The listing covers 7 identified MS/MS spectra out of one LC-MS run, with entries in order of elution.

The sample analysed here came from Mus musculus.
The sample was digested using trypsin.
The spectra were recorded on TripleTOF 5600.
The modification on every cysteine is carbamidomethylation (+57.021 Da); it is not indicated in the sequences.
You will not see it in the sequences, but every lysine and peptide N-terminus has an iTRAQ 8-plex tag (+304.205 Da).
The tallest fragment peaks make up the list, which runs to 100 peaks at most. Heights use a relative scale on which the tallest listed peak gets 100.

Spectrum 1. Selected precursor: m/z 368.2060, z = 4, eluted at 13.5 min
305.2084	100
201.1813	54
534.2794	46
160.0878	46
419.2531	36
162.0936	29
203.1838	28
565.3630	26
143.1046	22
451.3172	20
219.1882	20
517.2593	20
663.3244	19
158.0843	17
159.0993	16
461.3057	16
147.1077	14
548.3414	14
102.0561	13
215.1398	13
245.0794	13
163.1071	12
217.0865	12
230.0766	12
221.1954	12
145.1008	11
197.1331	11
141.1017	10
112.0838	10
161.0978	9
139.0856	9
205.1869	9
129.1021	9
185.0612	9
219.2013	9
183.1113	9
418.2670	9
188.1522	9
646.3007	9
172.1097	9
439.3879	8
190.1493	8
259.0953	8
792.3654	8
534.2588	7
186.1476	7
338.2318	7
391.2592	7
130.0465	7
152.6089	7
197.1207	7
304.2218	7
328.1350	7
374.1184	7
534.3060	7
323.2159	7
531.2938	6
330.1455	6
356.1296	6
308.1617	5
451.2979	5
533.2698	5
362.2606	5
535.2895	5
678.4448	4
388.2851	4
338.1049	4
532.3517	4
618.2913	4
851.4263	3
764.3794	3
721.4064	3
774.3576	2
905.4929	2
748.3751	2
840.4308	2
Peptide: NDEELNK - high, 99%
PTMs: only the fixed ones
Elemental formula: C48[13C]14H104N16[15N]2O22
Share of listed intensity explained: 22%
Backbone bonds with an ion: 6 of 6
What each peak is: 451.3172 = y_1 +K; 565.3630 = y_2 +N; 678.4448 = y_3 +L; 419.2531 = b_1 +N; 534.2794 = b_2 +D; 663.3244 = b_3 +E; 792.3654 = b_4 +E; 517.2593 = b_2-NH3; 646.3007 = b_3-NH3; 774.3576 = b_4-H2O; 391.2592 = a_1; 374.1184 = int(DEE); 102.0561 = imm E

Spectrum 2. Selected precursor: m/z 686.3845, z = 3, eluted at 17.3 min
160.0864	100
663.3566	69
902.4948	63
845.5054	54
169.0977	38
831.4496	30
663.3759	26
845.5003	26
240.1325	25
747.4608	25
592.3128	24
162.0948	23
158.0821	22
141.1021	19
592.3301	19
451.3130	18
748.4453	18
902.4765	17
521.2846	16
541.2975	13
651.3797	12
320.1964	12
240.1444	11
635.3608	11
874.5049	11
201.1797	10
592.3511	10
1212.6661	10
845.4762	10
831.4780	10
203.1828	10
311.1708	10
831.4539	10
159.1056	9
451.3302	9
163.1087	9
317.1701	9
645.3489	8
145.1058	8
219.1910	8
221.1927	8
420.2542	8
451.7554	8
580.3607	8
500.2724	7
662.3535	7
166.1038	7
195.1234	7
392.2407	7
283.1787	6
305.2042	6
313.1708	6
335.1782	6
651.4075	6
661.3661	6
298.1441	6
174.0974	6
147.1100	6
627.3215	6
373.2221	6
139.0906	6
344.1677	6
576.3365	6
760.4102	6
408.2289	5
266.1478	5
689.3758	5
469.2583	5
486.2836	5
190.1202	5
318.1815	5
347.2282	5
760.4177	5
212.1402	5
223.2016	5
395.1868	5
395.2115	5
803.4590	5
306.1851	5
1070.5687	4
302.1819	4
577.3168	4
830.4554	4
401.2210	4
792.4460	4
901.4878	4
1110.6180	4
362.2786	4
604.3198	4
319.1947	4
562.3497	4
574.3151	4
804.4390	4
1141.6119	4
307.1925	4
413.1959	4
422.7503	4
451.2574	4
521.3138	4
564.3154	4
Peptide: SEAAPAAPAAAPPAEK - high, 99%
PTMs: only the fixed ones
Elemental formula: C77[13C]14H149N23[15N]2O28
Share of listed intensity explained: 35%
Backbone bonds with an ion: 14 of 15
Taxon: Mus musculus
What each peak is: 451.3130 = y_1 +K; 580.3607 = y_2 +E; 651.4075 = y_3 +A; 748.4453 = y_4 +P; 845.5054 = y_5 +P; 392.2407 = b_1 +S; 521.2846 = b_2 +E; 592.3301 = b_3 +A; 663.3566 = b_4 +A; 760.4177 = b_5 +P; 831.4496 = b_6 +A; 902.4948 = b_7 +A; 1070.5687 = b_9 +PA; 1141.6119 = b_10 +A; 1212.6661 = b_11 +A; 562.3497 = y_2-H2O; 689.3758 = y_12-NH3²⁺; 574.3151 = b_3-H2O; 645.3489 = b_4-H2O; 635.3608 = a_4; 803.4590 = a_6; 240.1325 = int(AAP); 266.1478 = int(APP); 311.1708 = int(AAPA)

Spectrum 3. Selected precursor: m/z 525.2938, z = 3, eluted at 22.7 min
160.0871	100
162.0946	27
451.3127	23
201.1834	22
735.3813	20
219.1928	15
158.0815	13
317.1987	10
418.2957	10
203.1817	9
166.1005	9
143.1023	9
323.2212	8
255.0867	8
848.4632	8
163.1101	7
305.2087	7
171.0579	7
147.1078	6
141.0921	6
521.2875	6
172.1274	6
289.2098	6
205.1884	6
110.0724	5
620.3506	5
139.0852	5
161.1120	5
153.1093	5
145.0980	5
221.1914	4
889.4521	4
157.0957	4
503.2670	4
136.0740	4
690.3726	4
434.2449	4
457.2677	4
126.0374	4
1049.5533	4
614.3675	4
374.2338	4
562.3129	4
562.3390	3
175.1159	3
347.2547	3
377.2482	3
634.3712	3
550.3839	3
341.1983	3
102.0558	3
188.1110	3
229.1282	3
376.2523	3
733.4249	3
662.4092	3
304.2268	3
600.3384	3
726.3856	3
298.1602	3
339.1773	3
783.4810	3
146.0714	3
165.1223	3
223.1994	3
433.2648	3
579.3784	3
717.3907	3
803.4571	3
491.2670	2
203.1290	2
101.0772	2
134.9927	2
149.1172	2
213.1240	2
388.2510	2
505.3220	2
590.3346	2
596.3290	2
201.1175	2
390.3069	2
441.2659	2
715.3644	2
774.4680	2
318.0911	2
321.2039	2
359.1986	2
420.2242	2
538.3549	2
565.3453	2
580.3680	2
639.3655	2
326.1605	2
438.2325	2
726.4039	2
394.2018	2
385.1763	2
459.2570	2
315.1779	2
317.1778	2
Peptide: ISDDLM(ox)QK - fairly high, 90%
PTMs: oxidation on M6
Elemental formula: C53[13C]14H116N16[15N]2O22S
Share of listed intensity explained: 15%
Backbone bonds with an ion: 7 of 7
Taxon: Mus musculus
What each peak is: 451.3127 = y_1 +K; 579.3784 = y_2 +Q; 726.4039 = y_3 +M(ox); 418.2957 = b_1 +I; 505.3220 = b_2 +S; 620.3506 = b_3 +D; 735.3813 = b_4 +D; 848.4632 = b_5 +L; 562.3390 = y_2-NH3; 662.4092 = y_3-CH4SO; 390.3069 = a_1; 305.2087 = intact tag

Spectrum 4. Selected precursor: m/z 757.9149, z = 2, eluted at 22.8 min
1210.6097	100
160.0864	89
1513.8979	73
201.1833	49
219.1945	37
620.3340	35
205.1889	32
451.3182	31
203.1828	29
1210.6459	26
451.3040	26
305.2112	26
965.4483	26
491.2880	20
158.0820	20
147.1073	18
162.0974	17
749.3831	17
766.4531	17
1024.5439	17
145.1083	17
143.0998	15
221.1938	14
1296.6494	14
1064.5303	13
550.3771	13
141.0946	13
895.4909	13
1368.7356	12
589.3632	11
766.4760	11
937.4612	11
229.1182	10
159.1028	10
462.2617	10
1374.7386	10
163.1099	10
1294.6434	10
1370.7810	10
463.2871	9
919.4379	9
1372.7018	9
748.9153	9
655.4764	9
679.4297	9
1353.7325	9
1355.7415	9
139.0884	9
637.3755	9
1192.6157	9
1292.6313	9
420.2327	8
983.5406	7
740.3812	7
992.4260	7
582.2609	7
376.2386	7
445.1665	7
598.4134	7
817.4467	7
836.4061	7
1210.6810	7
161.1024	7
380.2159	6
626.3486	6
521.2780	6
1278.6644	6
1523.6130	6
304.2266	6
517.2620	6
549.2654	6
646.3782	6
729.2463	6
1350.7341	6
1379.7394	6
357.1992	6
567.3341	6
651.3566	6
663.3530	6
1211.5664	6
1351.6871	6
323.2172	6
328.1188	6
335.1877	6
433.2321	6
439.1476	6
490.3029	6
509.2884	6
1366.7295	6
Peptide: WEESEVK - high, 99%
PTMs: only the fixed ones
Elemental formula: C54[13C]14H107N15[15N]2O21
Share of listed intensity explained: 20%
Backbone bonds with an ion: 6 of 6
Taxon: Mus musculus
What each peak is: 451.3182 = y_1 +K; 550.3771 = y_2 +V; 679.4297 = y_3 +E; 766.4531 = y_4 +S; 895.4909 = y_5 +E; 1024.5439 = y_6 +E; 491.2880 = b_1 +W; 620.3340 = b_2 +E; 749.3831 = b_3 +E; 836.4061 = b_4 +S; 965.4483 = b_5 +E; 1064.5303 = b_6 +V; 748.9153 = precursor-H2O²⁺; 305.2112 = intact tag

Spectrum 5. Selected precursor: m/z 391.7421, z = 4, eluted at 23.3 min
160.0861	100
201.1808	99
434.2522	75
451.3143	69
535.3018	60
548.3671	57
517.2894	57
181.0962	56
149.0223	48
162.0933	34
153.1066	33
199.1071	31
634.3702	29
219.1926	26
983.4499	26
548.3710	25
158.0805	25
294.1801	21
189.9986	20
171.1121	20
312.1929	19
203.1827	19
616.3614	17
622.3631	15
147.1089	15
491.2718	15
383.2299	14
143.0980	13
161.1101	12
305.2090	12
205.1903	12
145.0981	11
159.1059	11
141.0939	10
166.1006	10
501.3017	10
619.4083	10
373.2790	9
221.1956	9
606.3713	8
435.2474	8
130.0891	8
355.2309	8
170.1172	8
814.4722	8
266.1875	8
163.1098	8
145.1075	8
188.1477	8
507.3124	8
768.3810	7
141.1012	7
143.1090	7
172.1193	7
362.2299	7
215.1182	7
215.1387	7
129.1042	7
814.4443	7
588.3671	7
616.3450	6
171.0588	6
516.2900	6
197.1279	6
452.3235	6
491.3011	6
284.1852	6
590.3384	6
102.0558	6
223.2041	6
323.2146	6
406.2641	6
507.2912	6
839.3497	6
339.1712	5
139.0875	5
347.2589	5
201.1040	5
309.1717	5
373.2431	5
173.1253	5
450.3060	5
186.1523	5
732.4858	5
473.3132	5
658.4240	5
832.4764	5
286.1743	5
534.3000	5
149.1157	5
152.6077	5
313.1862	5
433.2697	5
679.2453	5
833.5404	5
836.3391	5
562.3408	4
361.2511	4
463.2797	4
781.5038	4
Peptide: ETVPTLAPK - high, 99%
PTMs: only the fixed ones
Elemental formula: C57[13C]14H122N16[15N]2O20
Share of listed intensity explained: 30%
Backbone bonds with an ion: 8 of 8
Taxon: Mus musculus
What each peak is: 451.3143 = y_1 +K; 548.3710 = y_2 +P; 619.4083 = y_3 +A; 732.4858 = y_4 +L; 833.5404 = y_5 +T; 434.2522 = b_1 +E; 535.3018 = b_2 +T; 634.3702 = b_3 +V; 832.4764 = b_5 +PT; 517.2894 = b_2-H2O; 616.3614 = b_3-H2O; 814.4722 = b_5-H2O; 406.2641 = a_1; 507.3124 = a_2; 606.3713 = a_3; 286.1743 = int(TLA); 294.1801 = int(PTL-H2O); 312.1929 = int(PTL); 383.2299 = int(PTLA); 102.0558 = imm E

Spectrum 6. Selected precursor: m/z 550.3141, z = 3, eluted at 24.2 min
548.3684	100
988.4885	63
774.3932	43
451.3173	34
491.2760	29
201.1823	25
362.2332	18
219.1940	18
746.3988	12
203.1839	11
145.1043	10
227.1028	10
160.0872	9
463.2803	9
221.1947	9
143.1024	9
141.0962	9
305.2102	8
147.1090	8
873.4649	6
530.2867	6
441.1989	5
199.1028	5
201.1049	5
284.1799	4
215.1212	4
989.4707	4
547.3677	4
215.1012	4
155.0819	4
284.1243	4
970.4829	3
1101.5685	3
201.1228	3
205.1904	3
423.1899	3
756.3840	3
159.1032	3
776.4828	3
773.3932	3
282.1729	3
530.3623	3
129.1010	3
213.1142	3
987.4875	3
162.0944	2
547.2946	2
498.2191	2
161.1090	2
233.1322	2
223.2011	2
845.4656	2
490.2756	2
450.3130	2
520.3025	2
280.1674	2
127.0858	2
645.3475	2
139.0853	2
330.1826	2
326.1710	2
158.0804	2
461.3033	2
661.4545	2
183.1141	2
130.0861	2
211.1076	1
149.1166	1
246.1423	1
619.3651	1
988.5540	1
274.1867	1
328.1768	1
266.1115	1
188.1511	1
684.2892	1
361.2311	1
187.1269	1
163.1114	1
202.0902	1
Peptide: GEGPEVDIPK - high, 99%
PTMs: only the fixed ones
Elemental formula: C59[13C]14H121N17[15N]2O23
Share of listed intensity explained: 65%
Backbone bonds with an ion: 8 of 9
Taxon: Mus musculus
What each peak is: 451.3173 = y_1 +K; 548.3684 = y_2 +P; 661.4545 = y_3 +I; 776.4828 = y_4 +D; 362.2332 = b_1 +G; 491.2760 = b_2 +E; 645.3475 = b_4 +GP; 774.3932 = b_5 +E; 873.4649 = b_6 +V; 988.4885 = b_7 +D; 1101.5685 = b_8 +I; 530.3623 = y_2-H2O; 530.2867 = b_3-H2O; 756.3840 = b_5-H2O; 970.4829 = b_7-H2O; 463.2803 = a_2; 520.3025 = a_3; 746.3988 = a_5; 845.4656 = a_6; 127.0858 = int(GP-CO); 155.0819 = int(GP); 215.1012 = int(VD); 227.1028 = int(PE); 266.1115 = int(EGP-H2O); 284.1243 = int(EGP); 326.1710 = int(PEV); 441.1989 = int(PEVD); 305.2102 = intact tag

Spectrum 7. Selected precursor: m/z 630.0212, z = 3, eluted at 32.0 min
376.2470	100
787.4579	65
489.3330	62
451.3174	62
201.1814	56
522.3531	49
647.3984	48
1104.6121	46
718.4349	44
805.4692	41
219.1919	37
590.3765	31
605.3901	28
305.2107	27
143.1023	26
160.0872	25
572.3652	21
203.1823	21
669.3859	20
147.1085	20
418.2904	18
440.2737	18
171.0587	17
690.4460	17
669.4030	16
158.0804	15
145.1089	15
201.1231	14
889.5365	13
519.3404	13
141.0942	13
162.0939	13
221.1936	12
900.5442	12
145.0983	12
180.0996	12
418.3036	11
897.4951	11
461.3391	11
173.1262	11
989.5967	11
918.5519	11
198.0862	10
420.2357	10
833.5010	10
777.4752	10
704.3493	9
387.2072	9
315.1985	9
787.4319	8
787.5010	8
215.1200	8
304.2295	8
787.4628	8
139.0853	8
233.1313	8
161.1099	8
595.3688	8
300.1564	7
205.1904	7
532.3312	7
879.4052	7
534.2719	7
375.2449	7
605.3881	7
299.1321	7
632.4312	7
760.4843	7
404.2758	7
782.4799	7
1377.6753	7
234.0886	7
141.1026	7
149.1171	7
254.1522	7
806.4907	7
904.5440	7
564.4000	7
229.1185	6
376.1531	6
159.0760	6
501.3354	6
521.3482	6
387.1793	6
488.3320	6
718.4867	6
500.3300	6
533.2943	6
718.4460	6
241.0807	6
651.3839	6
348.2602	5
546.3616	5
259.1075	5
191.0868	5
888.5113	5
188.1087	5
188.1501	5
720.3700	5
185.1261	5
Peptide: LTLQEFQEGSK - fairly high, 90%
PTMs: only the fixed ones
Elemental formula: C70[13C]14H138N20[15N]2O26
Share of listed intensity explained: 11%
Backbone bonds with an ion: 7 of 10
Taxon: Mus musculus
What each peak is: 451.3174 = y_1 +K; 595.3688 = y_3 +GS; 418.2904 = b_1 +L; 519.3404 = b_2 +T; 632.4312 = b_3 +L; 760.4843 = b_4 +Q; 889.5365 = b_5 +E; 501.3354 = b_2-H2O; 305.2107 = intact tag